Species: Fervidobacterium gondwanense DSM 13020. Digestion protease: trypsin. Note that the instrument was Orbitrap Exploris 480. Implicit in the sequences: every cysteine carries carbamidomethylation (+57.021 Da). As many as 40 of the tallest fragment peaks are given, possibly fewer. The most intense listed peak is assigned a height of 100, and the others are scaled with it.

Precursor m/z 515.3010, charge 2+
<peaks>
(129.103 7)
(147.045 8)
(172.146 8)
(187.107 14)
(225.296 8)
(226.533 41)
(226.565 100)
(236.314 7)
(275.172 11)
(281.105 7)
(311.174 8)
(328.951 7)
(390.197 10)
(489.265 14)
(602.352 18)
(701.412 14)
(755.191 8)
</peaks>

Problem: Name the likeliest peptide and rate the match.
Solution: LSQVIVDQK
Match confidence: near certain, 99%

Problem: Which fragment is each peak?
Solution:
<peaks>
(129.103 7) y_1-H2O
(147.045 8) none
(172.146 8) none
(187.107 14) none
(225.296 8) none
(226.533 41) none
(226.565 100) none
(236.314 7) none
(275.172 11) y_2
(281.105 7) none
(311.174 8) b_3-H2O
(328.951 7) none
(390.197 10) y_3
(489.265 14) y_4
(602.352 18) y_5
(701.412 14) y_6
(755.191 8) none
</peaks>

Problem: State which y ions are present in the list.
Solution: y2, y3, y4, y5 and y6.

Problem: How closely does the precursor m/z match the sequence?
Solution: That is an error of +0.8 ppm, since the calculated m/z is 515.3006.